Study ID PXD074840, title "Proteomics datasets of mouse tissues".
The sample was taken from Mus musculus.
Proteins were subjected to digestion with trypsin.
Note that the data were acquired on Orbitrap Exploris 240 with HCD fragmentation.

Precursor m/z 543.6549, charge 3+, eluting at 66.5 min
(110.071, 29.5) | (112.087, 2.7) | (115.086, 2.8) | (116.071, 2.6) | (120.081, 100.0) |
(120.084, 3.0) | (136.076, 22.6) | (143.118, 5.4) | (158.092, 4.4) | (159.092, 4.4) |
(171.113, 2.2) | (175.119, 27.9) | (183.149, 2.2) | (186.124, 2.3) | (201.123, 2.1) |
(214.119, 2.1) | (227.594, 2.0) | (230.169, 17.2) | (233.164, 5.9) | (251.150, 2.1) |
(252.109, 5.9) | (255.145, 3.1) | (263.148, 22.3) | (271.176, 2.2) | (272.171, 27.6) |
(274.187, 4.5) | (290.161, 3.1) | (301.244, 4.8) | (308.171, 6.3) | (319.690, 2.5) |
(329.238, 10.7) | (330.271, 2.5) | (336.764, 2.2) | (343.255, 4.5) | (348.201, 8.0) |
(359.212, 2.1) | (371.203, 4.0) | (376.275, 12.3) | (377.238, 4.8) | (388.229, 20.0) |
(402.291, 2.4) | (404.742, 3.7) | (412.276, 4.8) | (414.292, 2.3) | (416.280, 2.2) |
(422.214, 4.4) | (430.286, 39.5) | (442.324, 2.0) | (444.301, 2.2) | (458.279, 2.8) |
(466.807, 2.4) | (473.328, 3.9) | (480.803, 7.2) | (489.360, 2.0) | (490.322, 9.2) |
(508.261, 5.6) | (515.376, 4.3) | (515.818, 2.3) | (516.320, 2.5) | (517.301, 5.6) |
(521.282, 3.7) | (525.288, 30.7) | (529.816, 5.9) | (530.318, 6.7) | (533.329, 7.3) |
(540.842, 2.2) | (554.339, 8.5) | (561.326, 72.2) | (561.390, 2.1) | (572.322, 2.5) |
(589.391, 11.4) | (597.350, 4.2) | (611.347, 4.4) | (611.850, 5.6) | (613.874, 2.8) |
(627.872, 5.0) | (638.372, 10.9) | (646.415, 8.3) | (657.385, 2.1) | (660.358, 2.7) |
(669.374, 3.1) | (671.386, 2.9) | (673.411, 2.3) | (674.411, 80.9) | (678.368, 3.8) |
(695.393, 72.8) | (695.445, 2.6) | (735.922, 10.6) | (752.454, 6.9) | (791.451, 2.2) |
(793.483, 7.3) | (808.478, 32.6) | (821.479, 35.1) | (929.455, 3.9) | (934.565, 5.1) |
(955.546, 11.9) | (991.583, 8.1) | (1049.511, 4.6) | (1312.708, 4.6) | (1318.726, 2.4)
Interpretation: [TMT6plex]-VTMLFLGLHNVR, probability 0.99
Molecular formula: C72[13C]4H126N19[15N]O17S; Calculated mass: 1627.9435 Da; Explained intensity: 73%; From protein: Aspartate--tRNA ligase, cytoplasmic (Dars1, Q922B2); Organism: Mus musculus; Precursor neutral mass: 1627.943 Da; Order not shown by the fragments: none
Identified fragments:
- y1, 175.119
- y2, 274.187
- y3, 388.229
- y4, 525.288
- y4^2, 263.148
- y5, 638.372
- y5^2, 319.690
- y6, 695.393
- y6^2, 348.201
- y7, 808.478
- y7^2, 404.742
- y8, 955.546
- b1, 329.238
- b2, 430.286
- b3, 561.326
- b4, 674.411
- b5, 821.479
- b6, 934.565
- b7, 991.583
- y1-NH3, 158.092
- y3-NH3, 371.203
- y4-NH3, 508.261
- y6-NH3, 678.368
- y7-NH3, 791.451
- b2-H2O, 412.276
- a1, 301.244
- a2, 402.291
- a3, 533.329
- a4, 646.415
- a5, 793.483
- int(LG-CO), 143.118
- int(LG), 171.113
- int(NV-CO), 186.124
- int(NV), 214.119
- int(LH), 251.150
- int(HN), 252.109
- int(GLH), 308.171
- int(GLHN), 422.214
- immonium H, 110.071
- immonium R-NH3, 112.087
- immonium F, 120.081
- tag ion, 230.169